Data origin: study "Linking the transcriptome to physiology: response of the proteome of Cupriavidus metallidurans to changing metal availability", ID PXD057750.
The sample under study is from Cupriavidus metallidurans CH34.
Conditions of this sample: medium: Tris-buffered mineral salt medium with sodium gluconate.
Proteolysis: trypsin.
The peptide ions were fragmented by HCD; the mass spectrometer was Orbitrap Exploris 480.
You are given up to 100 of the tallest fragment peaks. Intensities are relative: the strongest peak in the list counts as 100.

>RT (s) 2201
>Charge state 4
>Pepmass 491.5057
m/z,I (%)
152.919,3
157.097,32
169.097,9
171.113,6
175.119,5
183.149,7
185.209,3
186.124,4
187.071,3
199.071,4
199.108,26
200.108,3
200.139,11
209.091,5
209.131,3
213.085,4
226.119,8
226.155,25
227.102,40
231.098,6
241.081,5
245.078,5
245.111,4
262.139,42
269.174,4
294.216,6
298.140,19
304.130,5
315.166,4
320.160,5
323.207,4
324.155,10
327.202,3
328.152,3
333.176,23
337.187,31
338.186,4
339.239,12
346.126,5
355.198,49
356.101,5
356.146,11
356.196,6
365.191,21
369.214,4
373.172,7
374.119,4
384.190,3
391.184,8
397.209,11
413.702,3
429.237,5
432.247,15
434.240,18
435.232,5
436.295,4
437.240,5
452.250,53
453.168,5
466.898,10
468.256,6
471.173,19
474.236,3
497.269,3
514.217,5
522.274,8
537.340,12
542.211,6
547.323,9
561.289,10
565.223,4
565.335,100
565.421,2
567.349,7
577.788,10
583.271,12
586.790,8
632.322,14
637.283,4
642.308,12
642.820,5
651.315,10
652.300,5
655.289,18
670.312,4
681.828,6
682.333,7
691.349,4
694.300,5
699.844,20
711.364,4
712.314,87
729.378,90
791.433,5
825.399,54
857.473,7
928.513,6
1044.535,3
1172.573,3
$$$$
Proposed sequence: KPEPLPEEDAKPAEVADK, 0.99
Chemical formula: C86H139N21O31
Calculated mass: 1961.9946 Da
From protein: Lon protease (lon, Q1LM64)
Organism: Cupriavidus metallidurans
Annotation:
m/z 262.139: y2 +DK
m/z 333.176: y3 +A
m/z 432.247: y4 +V
m/z 561.289: y5 +E
m/z 632.322: y6 +A
m/z 729.378: y7 +P
m/z 365.191: y7 2+
m/z 857.473: y8 +K
m/z 429.237: y8 2+
m/z 928.513: y9 +A
m/z 522.274: y10 2+ +D
m/z 1172.573: y11 +E
m/z 586.790: y11 2+
m/z 651.315: y12 2+ +E
m/z 699.844: y13 2+ +P
m/z 466.898: y13 3+
m/z 226.155: b2 +KP
m/z 355.198: b3 +E
m/z 452.250: b4 +P
m/z 565.335: b5 +L
m/z 791.433: b7 +PE
m/z 245.111: y2-NH3
m/z 315.166: y3-H2O
m/z 711.364: y7-H2O
m/z 577.788: y11-H2O 2+
m/z 642.308: y12-H2O 2+
m/z 209.131: b2-NH3
m/z 337.187: b3-H2O
m/z 169.097: b3-H2O 2+
m/z 434.240: b4-H2O
m/z 435.232: b4-NH3
m/z 547.323: b5-H2O
m/z 327.202: a3
m/z 537.340: a5
m/z 171.113: VA internal
m/z 187.071: DA internal
m/z 199.108: PE-CO internal
m/z 200.139: AK internal
m/z 209.091: PE-H2O internal
m/z 227.102: PE internal
m/z 245.078: ED internal
m/z 298.140: PAE internal
m/z 324.155: PEP internal
m/z 356.146: PEE internal
m/z 374.119: EED internal
m/z 397.209: PAEV internal
m/z 437.240: PEPL internal
m/z 471.173: PEED internal
m/z 542.211: PEEDA internal
m/z 583.271: PAEVAD internal